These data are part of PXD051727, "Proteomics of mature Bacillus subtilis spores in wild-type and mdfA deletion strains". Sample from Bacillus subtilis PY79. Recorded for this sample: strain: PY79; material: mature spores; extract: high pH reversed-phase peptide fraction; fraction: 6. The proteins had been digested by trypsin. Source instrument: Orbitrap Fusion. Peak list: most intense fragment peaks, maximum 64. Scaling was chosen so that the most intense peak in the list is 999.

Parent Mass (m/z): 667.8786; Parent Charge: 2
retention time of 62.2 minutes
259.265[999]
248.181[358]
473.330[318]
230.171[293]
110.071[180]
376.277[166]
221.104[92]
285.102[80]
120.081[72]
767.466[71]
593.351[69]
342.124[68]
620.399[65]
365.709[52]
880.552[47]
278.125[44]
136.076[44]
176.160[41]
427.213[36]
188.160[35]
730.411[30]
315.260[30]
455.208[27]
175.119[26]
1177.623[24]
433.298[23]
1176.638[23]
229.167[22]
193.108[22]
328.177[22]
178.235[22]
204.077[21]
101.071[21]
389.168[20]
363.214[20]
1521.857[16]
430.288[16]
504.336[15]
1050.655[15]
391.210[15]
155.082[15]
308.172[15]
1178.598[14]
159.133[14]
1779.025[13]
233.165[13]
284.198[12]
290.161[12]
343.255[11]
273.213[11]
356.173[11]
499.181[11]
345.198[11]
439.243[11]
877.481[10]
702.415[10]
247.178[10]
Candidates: {"M[Oxidation]HGIIFFPK[TMT6plex]": 0.99}
Modifications: oxidation on M1 and a TMT 6/10/11-plex tag on K9
Chemical formula: C62[13C]4H100N13[15N]O13S
Precursor error: +0.5 ppm
Share of listed intensity explained: 43%
Protein match: Phenolic acid decarboxylase PadC (padC, O07006)
Protein positions: 81-89
Measured neutral mass: 1333.743 Da
Identified fragments: 110.07 H immonium, 120.08 F immonium, 221.10 b2-CH4SO, 230.17 whole tag, 278.13 b3-CH4SO, 284.20 internal GII, 285.10 b2, 308.17 internal HGI, 342.12 b3, 376.28 y1, 391.21 b4-CH4SO, 427.21 a4, 455.21 b4, 473.33 y2, 620.40 y3, 767.47 y4, 880.55 y5, 1050.66 y7